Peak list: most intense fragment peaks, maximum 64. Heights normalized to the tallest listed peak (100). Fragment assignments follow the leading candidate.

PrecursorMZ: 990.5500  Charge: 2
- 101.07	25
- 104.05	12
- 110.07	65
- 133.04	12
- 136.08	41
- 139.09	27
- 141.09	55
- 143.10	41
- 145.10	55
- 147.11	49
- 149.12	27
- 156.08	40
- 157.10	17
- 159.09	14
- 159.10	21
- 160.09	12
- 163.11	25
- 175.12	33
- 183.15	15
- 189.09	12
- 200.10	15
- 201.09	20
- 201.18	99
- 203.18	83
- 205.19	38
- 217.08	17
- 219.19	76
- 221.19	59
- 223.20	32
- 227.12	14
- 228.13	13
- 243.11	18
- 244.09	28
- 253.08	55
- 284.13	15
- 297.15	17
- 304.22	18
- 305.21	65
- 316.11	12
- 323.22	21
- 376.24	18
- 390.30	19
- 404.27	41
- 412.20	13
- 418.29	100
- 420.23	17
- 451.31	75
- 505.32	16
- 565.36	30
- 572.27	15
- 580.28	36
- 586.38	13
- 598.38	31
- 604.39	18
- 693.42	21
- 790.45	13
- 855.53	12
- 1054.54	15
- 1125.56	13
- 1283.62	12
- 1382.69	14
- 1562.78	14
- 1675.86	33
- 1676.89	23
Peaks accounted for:
ion	m/z
y1 +K[+304.2054]	451.31
y2 +F	598.38
y5 +TGV	855.53
y11	1562.78
b1 +[+304.2054]-L	418.29
b2 +F	565.36
b3 +Q	693.42
b6 +C[+57.0215]SN	1054.54
b7 +A	1125.56
b9 +TG	1283.62
b10 +V	1382.69
a1	390.30
immonium Q	101.07
immonium C(cam)	133.04
Top hit: [+304.2054]-LFQC[+57.0215]SNATGVFK[+304.2054] (0.99)
Theoretical neutral mass: 1979.0760 Da | Matched intensity: 20% | Bond coverage: 8 of 11 | Taxon: Penaeus vannamei | Order not shown by the fragments: C4-N6, T8-G9

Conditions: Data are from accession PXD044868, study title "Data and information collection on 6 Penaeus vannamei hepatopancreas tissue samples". The material is from Penaeus vannamei. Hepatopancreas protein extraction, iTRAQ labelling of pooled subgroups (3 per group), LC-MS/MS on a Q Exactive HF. The protease here was trypsin. Source instrument: Q Exactive HF.